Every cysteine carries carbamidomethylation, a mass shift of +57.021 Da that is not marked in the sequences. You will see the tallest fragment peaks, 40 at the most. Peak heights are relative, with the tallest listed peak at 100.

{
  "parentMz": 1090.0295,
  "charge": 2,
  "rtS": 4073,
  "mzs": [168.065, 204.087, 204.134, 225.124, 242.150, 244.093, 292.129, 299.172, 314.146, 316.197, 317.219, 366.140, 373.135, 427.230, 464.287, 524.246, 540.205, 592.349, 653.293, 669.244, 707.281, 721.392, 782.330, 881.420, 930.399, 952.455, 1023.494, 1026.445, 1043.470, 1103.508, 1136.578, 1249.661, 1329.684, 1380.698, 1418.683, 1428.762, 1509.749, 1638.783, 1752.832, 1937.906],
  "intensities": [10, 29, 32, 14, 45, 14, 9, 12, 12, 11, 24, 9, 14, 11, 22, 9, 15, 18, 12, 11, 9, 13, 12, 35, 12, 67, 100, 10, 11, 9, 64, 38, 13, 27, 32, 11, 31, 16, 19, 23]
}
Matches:
1. IQGQNEEMLLAACEQFLGK (0.99)
Molecular formula: C93H151N25O31S2; Mass error: -0.2 ppm; Matched intensity: 79%; Organism: Psylliodes chrysocephalus
Ion assignments: 204.134 (y2), 225.124 (b2-NH3), 242.150 (b2), 244.093 (int NE), 299.172 (b3), 314.146 (int QGQ), 317.219 (y3), 373.135 (int NEE), 427.230 (b4), 464.287 (y4), 524.246 (b5-NH3), 592.349 (y5), 653.293 (b6-NH3), 721.392 (y6), 782.330 (b7-NH3), 881.420 (y7), 930.399 (b8), 952.455 (y8), 1023.494 (y9), 1136.578 (y10), 1249.661 (y11), 1380.698 (y12), 1509.749 (y13), 1638.783 (y14), 1752.832 (y15), 1937.906 (y17)

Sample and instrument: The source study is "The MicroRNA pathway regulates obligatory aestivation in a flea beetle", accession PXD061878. Sample source (organism): Psylliodes chrysocephalus. The study asks whether the microRNA pathway regulates obligatory summer dormancy (aestivation) in the cabbage stem flea beetle. Female adults fed dsRNA against Dicer-1 and Drosha, or control dsRNA against GFP, were sampled before aestivation (5 days) and during aestivation (15 days), with controls also at 30 days. Whole-body proteomes were compared by label-free quantification. Conditions of this sample: material: whole body, adult females (pool of 4). Digestion protease: trypsin. Tandem mass spectra were obtained on Q Exactive by means of HCD fragmentation.